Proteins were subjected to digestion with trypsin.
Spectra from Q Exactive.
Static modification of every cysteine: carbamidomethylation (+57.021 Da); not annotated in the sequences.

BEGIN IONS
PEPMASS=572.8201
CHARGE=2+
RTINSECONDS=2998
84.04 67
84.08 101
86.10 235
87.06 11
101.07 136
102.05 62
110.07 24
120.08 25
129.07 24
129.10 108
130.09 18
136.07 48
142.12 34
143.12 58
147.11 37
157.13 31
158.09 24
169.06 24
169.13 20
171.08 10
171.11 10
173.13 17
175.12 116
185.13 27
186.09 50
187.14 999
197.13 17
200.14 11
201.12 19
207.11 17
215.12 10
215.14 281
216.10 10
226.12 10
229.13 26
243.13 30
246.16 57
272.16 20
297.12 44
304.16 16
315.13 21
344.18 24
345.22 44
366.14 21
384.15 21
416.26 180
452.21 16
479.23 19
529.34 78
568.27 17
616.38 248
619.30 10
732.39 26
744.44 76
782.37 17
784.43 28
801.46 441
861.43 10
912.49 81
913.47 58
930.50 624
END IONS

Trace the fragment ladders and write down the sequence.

The precursor, m/z 572.8201 with charge state 2+, has neutral mass 1143.626 Da.

y ladder (C-terminus first), start = water + proton (19.018):
y1 175.12: +156.10 = R
y2 246.16: +71.04 = A
y3 345.22: +99.06 = V
y4 416.26: +71.04 = A
y5 529.34: +113.08 = L/I
y6 616.38: +87.04 = S
y7 744.44: +128.06 = Q
y8 801.46: +57.02 = G
y9 930.50: +129.04 = E
From the last y ion to the whole peptide (MH+): 214.13 = a gap (could be L/I + T, in either order)

Take a proton (1.007) as the start and read the b series from the N-terminus:
b2 215.14: +214.13 = a gap (could be L/I + T, in either order)
b3 344.18: +129.04 = E

Putting the steps together: <214.13>EGQSLAVAR. This is not a full sequence. Each L may be isoleucine.

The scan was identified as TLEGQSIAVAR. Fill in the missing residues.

TL weighs 214.132, for the gap of 214.13.
Total: 1143.625 Da calculated, 1143.626 Da from the precursor.

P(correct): 0.99
What each peak is: immonium E-H2O 84.04 | immonium L/I 86.10 | immonium Q 101.07 | immonium E 102.05 | internal-AV-CO 143.12 | internal-IA-CO 157.13 | y1-NH3 158.09 | internal-AV 171.11 | internal-SI-CO 173.13 | y1 175.12 | internal-IA 185.13 | internal-GQ 186.09 | a2 187.14 | b2-H2O 197.13 | internal-SI 201.12 | b2 215.14 | internal-QS 216.10 | y2-NH3 229.13 | internal-LE 243.13 | y2 246.16 | internal-SIA 272.16 | internal-EGQ-H2O 297.12 | internal-EGQ 315.13 | b3 344.18 | y3 345.22 | y4 416.26 | y5 529.34 | y6 616.38 | y7 744.44 | y8-NH3 784.43 | y8 801.46 | y9-H2O 912.49 | y9-NH3 913.47 | y9 930.50